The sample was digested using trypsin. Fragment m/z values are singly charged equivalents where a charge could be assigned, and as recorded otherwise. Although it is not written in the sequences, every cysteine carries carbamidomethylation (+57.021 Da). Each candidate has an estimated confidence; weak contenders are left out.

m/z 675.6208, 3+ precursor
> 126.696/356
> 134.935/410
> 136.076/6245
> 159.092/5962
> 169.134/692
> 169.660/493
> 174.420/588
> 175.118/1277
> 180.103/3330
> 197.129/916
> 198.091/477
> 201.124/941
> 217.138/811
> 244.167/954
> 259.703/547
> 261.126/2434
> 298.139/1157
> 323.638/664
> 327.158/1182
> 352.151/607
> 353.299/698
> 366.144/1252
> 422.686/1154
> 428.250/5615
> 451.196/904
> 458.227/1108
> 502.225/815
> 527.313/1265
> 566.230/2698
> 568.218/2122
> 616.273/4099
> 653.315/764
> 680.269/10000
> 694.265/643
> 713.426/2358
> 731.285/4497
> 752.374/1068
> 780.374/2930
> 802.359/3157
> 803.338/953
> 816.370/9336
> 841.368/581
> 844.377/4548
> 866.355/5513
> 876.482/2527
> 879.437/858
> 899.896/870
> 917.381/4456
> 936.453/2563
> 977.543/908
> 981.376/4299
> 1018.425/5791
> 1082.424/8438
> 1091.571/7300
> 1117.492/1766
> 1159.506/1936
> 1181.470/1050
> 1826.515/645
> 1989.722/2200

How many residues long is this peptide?
Peptide length = 16 residues.

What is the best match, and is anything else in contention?
YPM[Oxidation]EHGIVTDWNDM[Oxidation]ER
Chance of being right: 99%

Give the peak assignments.
m/z 680.269: y5
m/z 816.370: a7
m/z 1082.424: y8
m/z 136.076: imm(Y)
m/z 159.092: imm(W)
m/z 1018.425: y8-CH4SO
m/z 866.355: y6
m/z 844.377: b7
m/z 731.285: b6
m/z 917.381: y7-CH4SO
m/z 981.376: y7
m/z 616.273: y5-CH4SO
m/z 780.374: b7-CH4SO
m/z 566.230: y4
m/z 261.126: b2
m/z 568.218: int PM[Oxidation]EHG
m/z 1159.506: b10
m/z 1117.492: y9-CH4SO
m/z 175.118: y1
m/z 366.144: b6^2
m/z 422.686: b7^2
m/z 1181.470: y9
m/z 201.124: int VT
m/z 451.196: y3
m/z 879.437: b8-CH4SO
m/z 502.225: y4-CH4SO

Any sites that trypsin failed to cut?
None.